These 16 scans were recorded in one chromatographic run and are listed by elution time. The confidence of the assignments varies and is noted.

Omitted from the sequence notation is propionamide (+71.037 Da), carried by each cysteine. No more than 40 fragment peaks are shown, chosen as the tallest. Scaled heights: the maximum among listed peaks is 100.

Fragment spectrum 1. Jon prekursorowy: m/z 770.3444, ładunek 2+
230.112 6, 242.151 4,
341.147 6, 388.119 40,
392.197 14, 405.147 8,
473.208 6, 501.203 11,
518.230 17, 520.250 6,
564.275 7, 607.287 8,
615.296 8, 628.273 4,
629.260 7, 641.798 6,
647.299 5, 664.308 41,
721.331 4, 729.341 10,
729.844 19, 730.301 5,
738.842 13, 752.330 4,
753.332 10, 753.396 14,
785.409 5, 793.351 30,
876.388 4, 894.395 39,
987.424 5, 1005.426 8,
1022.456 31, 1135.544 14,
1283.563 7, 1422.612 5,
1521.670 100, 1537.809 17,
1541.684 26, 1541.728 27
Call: QEM[+15.9949]LQTEGSQCAK [99%]
Annotated peaks: y(6) (664.308), b(3)-NH3 (388.119), y(8) (894.395), y(9) (1022.456), y(7) (793.351), b(4) (518.230), y(10) (1135.544), y(3) (392.197), b(4)-NH3 (501.203), b(3) (405.147), y(9)-NH3 (1005.426), y(5) (607.287), b(5)-NH3 (629.260), y(4) (520.250), b(3)-CH4SO (341.147), y(11)(2+) (641.798), a(2) (230.112), b(6)-NH3 (730.301), int LQ (242.151), b(5)-H2O (628.273), b(7) (876.388)

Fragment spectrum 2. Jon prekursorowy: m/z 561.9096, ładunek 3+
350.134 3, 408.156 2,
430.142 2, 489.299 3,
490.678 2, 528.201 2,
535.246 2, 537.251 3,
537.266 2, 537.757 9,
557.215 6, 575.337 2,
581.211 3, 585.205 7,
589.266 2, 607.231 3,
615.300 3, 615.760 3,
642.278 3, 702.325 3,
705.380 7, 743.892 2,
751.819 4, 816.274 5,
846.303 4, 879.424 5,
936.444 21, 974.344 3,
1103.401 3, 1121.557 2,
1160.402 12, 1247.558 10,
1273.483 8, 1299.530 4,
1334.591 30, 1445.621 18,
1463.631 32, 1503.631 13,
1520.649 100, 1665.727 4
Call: YGESCHGCSEQITK [99%]
Annotated peaks: y(13) (1520.649), y(12) (1463.631), y(11) (1334.591), y(8) (936.444), y(12)-H2O (1445.621), y(13)-NH3 (1503.631), y(10) (1247.558), y(6) (705.380), y(7) (879.424), y(13)-H2O(2+) (751.819), b(3) (350.134), y(9)(2+) (537.251), y(10)-NH3(2+) (615.760), y(4) (489.299)

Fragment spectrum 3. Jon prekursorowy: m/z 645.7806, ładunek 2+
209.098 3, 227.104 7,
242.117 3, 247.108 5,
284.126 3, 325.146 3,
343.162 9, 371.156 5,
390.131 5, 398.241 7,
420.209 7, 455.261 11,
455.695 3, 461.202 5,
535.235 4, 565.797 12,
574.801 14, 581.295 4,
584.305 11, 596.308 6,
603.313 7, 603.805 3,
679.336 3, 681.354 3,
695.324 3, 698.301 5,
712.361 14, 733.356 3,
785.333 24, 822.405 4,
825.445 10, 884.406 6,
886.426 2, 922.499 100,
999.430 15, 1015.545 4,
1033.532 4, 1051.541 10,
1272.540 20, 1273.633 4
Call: QYDVSYDTGDK [99%]
Annotated peaks: y(7) (785.333), y(9) (999.430), y(4) (420.209), y(8) (884.406), b(3)-NH3 (390.131), y(6) (698.301), y(5) (535.235)

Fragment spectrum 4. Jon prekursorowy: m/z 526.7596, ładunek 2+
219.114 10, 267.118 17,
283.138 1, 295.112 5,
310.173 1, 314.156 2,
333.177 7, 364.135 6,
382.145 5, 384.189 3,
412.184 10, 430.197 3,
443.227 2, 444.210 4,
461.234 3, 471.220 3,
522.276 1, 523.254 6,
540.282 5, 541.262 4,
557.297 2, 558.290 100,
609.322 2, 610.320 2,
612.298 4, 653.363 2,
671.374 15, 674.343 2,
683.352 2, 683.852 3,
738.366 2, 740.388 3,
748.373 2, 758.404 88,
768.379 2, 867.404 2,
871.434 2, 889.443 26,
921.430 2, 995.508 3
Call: M[+15.9949]FSPPVSSGK [60%]; or another sequence or form [40%]
Annotated peaks: y(8) (758.404), a(2) (267.118), y(7) (671.374), b(3)-H2O (364.135), b(3) (382.145), b(2) (295.112), y(8)-H2O (740.388), y(6)-NH3 (557.297), y(7)-H2O (653.363)

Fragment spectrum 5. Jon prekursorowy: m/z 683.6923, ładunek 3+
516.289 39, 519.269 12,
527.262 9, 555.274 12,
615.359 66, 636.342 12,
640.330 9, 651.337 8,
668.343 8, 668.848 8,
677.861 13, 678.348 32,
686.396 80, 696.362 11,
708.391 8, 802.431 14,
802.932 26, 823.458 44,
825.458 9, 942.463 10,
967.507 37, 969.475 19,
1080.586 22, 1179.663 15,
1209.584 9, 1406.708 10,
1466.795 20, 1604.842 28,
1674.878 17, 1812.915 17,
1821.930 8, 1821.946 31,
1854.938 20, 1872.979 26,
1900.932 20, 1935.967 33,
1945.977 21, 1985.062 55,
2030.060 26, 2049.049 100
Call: INM[+15.9949]AHLCVIGSHAVNGVAR [99%]
Annotated peaks: parent (2049.049), y(7) (686.396), y(6) (615.359), y(8) (823.458), y(5) (516.289), y(10) (967.507), y(18) (1935.967), b(6)-H2O (678.348), y(15)(2+) M+1 (802.932), y(11) (1080.586), y(14) (1466.795), b(8) (969.475), y(16) (1674.878), y(12) (1179.663), y(15)(2+) (802.431), b(5)-CH4SO (519.269), b(11)-NH3 (1209.584), y(13)-NH3(2+) (668.848), y(17) (1821.930)

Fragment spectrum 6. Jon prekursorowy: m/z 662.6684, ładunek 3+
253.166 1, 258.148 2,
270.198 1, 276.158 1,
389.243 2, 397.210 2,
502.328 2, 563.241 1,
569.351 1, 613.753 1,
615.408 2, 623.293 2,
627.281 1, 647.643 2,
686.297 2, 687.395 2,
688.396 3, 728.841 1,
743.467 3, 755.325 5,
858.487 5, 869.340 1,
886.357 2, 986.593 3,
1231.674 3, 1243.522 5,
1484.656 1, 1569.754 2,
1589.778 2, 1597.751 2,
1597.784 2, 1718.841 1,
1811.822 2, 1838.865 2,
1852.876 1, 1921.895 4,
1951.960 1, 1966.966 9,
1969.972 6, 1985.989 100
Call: no reliable match

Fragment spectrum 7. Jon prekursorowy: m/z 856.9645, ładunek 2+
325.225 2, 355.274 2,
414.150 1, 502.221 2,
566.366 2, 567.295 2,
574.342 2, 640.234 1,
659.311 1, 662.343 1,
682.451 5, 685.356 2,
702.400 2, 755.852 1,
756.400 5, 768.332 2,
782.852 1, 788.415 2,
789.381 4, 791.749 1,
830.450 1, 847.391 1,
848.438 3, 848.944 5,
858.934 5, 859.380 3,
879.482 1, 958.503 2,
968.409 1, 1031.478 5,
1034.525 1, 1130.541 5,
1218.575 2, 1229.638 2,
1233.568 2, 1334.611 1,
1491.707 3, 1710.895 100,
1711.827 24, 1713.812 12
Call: KILEVVNQIQDEER [90%]
Annotated peaks: b(6) (682.451), parent-NH3(2+) M+1 (848.944), y(9) (1130.541), y(8) (1031.478), y(6) (789.381), parent-NH3(2+) (848.438), b(10)-H2O(2+) (574.342), b(5)-NH3 (566.366), b(3) (355.274)

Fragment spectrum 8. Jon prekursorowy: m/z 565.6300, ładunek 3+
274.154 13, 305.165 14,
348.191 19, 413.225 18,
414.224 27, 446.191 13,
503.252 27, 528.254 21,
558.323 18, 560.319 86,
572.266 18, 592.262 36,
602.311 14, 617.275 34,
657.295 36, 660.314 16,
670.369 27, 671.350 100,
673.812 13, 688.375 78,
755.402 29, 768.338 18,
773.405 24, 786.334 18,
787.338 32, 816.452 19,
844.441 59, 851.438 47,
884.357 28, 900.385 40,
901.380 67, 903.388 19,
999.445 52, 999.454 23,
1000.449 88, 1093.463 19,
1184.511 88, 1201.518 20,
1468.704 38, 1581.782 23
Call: LLDKSDTAYQWNLK [90%]
Annotated peaks: y(5)-NH3 (671.350), y(4) (560.319), y(5) (688.375), b(8) (844.441), y(6) (851.438), y(12) (1468.704), b(7) (773.405), y(13) (1581.782)

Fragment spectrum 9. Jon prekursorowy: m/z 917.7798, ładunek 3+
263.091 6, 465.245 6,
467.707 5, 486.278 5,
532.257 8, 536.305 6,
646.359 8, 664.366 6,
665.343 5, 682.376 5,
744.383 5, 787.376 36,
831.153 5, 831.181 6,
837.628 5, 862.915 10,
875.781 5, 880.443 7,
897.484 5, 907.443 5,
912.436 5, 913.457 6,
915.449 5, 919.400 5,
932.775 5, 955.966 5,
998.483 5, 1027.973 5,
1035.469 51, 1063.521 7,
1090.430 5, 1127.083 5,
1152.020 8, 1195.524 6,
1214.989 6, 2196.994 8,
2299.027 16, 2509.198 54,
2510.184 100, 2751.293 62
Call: ELPLTQPPSAHSSITSGSCPGTPEMR [60%]; or another sequence or form [40%]
Annotated peaks: y(24) M+1 (2510.184), parent (2751.293), y(24) (2509.198), y(20)(2+) (1035.469), y(7) (787.376), y(22) (2299.027), y(4) (532.257), b(5)-H2O (536.305), b(6)-H2O (664.366), b(6)-NH3 (665.343), b(6) (682.376)

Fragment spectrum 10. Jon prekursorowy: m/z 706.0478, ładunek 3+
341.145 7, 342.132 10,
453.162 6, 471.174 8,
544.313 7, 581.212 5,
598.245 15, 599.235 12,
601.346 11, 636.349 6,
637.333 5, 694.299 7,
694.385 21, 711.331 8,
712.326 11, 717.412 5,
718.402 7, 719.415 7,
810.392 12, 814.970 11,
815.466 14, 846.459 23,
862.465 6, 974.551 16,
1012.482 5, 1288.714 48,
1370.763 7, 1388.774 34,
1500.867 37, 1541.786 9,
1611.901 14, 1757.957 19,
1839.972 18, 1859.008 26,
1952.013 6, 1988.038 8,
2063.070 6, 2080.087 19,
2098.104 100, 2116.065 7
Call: QETEQLVSNLKEENTLLK [99%]
Annotated peaks: y(11) (1288.714), y(13) (1500.867), y(16) (1859.008), y(7) (846.459), y(12)(2+) (694.385), y(15) (1757.957), y(8) (974.551), b(5)-H2O (598.245), y(14)-NH3 (1611.901), y(14)(2+) M+1 (815.466), b(7)-H2O (810.392), b(5)-NH3 (599.235), b(6)-NH3 (712.326), y(14)(2+) (814.970), y(10)(2+) (601.346), b(3)-NH3 (342.132), b(4)-NH3 (471.174), b(6)-H2O (711.331), y(17) (1988.038), y(9)(2+) (544.313), y(12)-NH3 (1370.763), b(3)-H2O (341.145), b(17)-H2O (1952.013), y(11)-NH3(2+) (636.349), y(6) (717.412)

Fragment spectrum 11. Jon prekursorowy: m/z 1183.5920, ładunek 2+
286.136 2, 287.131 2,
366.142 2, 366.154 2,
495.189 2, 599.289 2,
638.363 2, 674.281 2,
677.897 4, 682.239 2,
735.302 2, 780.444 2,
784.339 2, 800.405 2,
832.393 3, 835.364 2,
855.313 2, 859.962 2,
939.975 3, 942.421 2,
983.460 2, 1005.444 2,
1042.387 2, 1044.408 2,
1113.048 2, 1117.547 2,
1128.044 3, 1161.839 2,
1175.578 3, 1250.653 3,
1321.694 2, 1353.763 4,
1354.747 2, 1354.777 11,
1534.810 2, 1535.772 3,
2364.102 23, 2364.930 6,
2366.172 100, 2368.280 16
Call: IQTQM[+15.9949]DVVNAFQSGSSIQGALR [60%]; or another sequence or form [40%]
Annotated peaks: parent (2366.172), y(12) (1250.653), b(7) (832.393), y(15) (1534.810), y(13) (1321.694)

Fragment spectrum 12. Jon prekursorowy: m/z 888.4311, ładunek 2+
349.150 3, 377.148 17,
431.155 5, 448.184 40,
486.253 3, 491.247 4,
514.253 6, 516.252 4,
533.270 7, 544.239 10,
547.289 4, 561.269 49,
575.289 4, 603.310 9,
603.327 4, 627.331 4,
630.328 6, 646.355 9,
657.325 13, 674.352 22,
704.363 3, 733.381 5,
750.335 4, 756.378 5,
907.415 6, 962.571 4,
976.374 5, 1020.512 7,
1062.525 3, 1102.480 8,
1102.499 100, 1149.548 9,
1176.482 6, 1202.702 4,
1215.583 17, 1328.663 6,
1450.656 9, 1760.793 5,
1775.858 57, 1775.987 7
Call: SPSELLEICELSQEK [90%]
Annotated peaks: y(9) (1149.548), y(8) (1020.512), b(5) (514.253), y(7) (907.415), y(6) (733.381), b(7) (756.378), b(6) (627.331), y(4) (491.247)

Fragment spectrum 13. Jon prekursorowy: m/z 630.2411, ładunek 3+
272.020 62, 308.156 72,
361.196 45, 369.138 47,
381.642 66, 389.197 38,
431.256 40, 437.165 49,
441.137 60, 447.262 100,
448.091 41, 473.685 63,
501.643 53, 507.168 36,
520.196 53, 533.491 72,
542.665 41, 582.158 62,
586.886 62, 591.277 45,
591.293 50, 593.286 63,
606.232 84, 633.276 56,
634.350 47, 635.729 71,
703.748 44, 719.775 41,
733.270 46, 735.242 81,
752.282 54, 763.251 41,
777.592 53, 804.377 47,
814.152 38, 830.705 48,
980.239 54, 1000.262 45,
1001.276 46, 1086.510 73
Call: IEDDMDGGDWSFCDGR [60%]; or another sequence or form [40%]
Annotated peaks: y(8)-NH3(2+) (520.196)

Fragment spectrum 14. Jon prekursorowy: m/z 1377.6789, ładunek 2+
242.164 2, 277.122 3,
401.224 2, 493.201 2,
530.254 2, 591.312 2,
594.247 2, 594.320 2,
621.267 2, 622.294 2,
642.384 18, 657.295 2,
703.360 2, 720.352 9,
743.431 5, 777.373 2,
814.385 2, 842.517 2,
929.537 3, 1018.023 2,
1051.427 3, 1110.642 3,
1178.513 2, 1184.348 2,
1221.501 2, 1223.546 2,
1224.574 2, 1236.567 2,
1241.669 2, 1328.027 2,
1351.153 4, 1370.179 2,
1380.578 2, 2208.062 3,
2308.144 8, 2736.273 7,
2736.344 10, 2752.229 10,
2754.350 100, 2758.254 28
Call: EFAVTATPDQYSLCEVSVTPEGVIK [90%]
Annotated peaks: parent (2754.350), y(6) (642.384), b(7) (720.352), y(21) (2308.144), y(7) (743.431), y(9) (929.537), b(2) (277.122), b(5)-H2O (530.254), b(11) (1223.546), y(18)(2+) (1018.023)

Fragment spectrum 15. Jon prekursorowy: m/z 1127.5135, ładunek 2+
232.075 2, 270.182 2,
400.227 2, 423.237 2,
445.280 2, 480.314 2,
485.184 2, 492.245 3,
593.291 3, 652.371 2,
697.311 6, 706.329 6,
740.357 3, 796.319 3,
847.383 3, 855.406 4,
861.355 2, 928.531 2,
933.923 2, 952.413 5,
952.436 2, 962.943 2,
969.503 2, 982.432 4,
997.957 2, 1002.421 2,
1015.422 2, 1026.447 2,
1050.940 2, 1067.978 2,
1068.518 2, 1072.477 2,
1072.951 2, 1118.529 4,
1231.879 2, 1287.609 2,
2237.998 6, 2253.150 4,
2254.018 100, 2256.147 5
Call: IGVFCDFDGGQLSFYDANSK [60%]; or another sequence or form [40%]
Annotated peaks: parent (2254.018), y(6) (697.311), b(6) (706.329), b(3) (270.182)

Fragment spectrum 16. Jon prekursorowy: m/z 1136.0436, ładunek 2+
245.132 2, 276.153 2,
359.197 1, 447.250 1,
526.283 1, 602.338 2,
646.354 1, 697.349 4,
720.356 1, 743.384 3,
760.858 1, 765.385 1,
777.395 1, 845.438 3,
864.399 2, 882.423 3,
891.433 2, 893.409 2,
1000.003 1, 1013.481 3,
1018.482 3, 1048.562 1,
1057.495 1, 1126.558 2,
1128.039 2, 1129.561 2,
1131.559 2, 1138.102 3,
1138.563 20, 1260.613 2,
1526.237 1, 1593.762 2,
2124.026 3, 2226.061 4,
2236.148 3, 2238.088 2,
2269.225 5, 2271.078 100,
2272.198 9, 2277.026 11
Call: FPLMLDMYELCTPELQEK [90%]
Annotated peaks: parent (2271.078), y(17) (2124.026), y(8) (1018.482), y(6) (743.384), y(2) (276.153), y(10) (1260.613), y(9) (1131.559), b(5) (602.338), b(2) (245.132)

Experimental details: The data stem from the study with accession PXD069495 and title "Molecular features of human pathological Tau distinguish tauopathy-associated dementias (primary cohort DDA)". Taxonomy: Homo sapiens. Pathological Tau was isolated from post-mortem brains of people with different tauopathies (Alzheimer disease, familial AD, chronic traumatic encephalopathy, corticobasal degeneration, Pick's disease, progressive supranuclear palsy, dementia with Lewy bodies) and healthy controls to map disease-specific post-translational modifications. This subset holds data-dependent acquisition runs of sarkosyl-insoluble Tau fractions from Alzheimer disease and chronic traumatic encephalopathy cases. Sample details: material: cerebral cortex; clinical group: Alzheimer disease; extract: sarkosyl-insoluble fraction. Protease: trypsin. What were the spectra measured on? timsTOF Pro.